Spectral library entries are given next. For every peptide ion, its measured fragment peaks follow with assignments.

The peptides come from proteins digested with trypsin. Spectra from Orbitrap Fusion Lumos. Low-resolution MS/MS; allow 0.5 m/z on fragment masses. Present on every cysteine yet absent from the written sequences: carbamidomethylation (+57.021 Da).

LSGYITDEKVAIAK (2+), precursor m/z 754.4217
1369.8|0.27
1307.9|0.23 y12
1290.8|0.12 b12
1238.7|0.71
1177.7|0.24 b11
1125.6|0.42
1106.7|0.11 b10
1087.6|0.49 y10
1058.6|0.40
1026.5|0.32
974.6|1.00 y9
961.6|0.13
927.7|0.12
925.5|0.21
903.5|0.13
873.6|0.26 y8
842.5|0.26
828.6|0.12
775.4|0.13
757.5|0.27
745.2|0.21
737.4|0.13
705.6|0.19
698.1|0.37 y13^2
686.5|0.14
674.2|0.13
658.6|0.13
654.6|0.29 y12^2
644.4|0.14
629.5|0.11 y6
626.0|0.16 y11^2
609.3|0.13
566.4|0.11
544.5|0.19 y10^2
476.3|0.16
421.3|0.25 b4
393.2|0.30 a4
364.3|0.13
269.2|0.18
240.1|0.12 b3-18
Chance of being right: 0.99

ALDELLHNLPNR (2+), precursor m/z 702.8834
1220.7|0.38 y10
1207.6|0.43
1125.5|0.19
1105.6|0.15 y9
1076.6|0.31
1019.6|0.26 b9
1005.6|0.12
989.5|0.12
976.6|0.27 y8
935.6|0.13
906.5|0.20 b8
902.5|0.10
863.5|0.79 y7
792.5|0.16 b7
765.4|0.14
750.4|1.00 y6
733.4|0.10 y6-17
694.5|0.27
693.8|0.14 prec-18^2
688.4|0.09
685.5|0.25
684.5|0.12
672.5|0.11
667.6|0.17 y11^2
655.4|0.11 b6
653.6|0.10
613.4|0.46 y5
611.1|0.32 y10^2
604.5|0.16
553.4|0.13 y9^2
550.4|0.16
542.4|0.19 b5
514.4|0.11 a5
499.4|0.19 y4
432.4|0.09 y7^2
429.2|0.25 b4
386.3|0.32 y3
375.6|0.11
358.2|0.12
300.3|0.10 b3
Chance of being right: 0.99

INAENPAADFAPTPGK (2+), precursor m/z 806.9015
1510.7|0.06
1442.7|0.12
1385.8|0.16 y14
1341.6|0.22
1314.7|0.14 y13
1240.6|0.47
1185.7|0.32 y12
1077.5|0.75
1071.6|1.00 y11
1059.6|0.06
974.5|0.13 y10
964.4|0.65
943.5|0.07
903.5|0.20 y9
849.4|0.19
844.5|0.08
832.5|0.17 y8
797.9|0.07 prec-18^2
789.5|0.06
771.4|0.09
752.4|0.08
720.4|0.13
717.4|0.10 y7
703.7|0.06
657.3|0.06
605.3|0.16
573.3|0.07
570.4|0.13 y6
542.3|0.07 b5
536.4|0.10 y11^2
525.3|0.08 b5-17
508.3|0.06
499.3|0.30 y5
481.3|0.10 y5-18
429.2|0.08
355.2|0.15
315.2|0.07
301.2|0.24 y3
299.2|0.11 b3
228.2|0.13 b2
Chance of being right: 0.99

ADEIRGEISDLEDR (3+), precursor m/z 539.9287
1257.7|0.05
1086.6|0.21 b10
1033.6|0.05 y9
1015.6|0.03 y9-18
971.5|0.06 b9
900.6|0.11
884.5|0.26 b8
866.5|0.04 b8-18
856.6|0.05
847.5|0.05 y7
813.5|0.04
779.0|0.05
774.1|0.75 y13^2
771.4|0.76 b7
765.1|0.13 y13-18^2
753.4|0.06 b7-18
743.4|0.07
734.4|0.75 y6
716.6|1.00 y12^2
707.6|0.29 y12-18^2
700.4|0.04
698.4|0.06
652.0|0.42 y11^2
647.3|0.45 y5
595.4|0.08 y10^2
585.3|0.13 b5
557.3|0.04 a5
532.3|0.34 y4
522.3|0.07
511.3|0.03
428.8|0.16
419.2|0.26 y3
393.4|0.03
386.4|0.08 b7^2
372.6|0.06
316.1|0.06 b3
290.2|0.12 y2
187.1|0.08 b2
175.2|0.06 y1
159.0|0.06 a2
Chance of being right: 0.99